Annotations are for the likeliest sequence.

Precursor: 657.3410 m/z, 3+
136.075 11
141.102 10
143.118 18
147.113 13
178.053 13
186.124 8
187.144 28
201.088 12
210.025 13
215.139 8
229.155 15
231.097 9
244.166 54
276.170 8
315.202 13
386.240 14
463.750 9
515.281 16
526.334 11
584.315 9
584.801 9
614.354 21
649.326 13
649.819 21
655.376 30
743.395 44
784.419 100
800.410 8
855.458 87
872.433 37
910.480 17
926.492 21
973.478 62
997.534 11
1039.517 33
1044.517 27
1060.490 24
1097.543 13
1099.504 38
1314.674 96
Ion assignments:
147.11	y1
186.12	b1
201.09	internal AE
231.10	internal TE
244.17	y2
315.20	y3
386.24	y4
463.75	b9²⁺
515.28	y5
526.33	b5
584.80	y12-H2O²⁺
614.35	y6
655.38	b6
743.40	y7
784.42	b7
855.46	b8
872.43	y8
926.49	b9
973.48	y9
997.53	b10
1044.52	y10
1097.54	y11-H2O
Proposed sequence: [+57.0215]-KAVVAEEAAATEEVEAAPK
Estimated confidence: 0.75
Other candidates: K[+57.0215]AVVAEEAAATEEVEAAPK, probability 0.15
The peaks do not settle the modification site.

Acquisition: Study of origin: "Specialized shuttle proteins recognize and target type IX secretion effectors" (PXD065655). The sample originates from Flavobacterium johnsoniae. The sample: strain: CJ1827 (streptomycin-resistant derivative of ATCC 17061); material: cell lysate; medium: Casitone Yeast Extract (CYE); extract: anti-GFP co-immunoprecipitation after DSSO cross-linking. The peptides come from proteins digested with trypsin. Source instrument: Q Exactive Plus. Charge deconvolution was applied to those fragments whose charge was readable.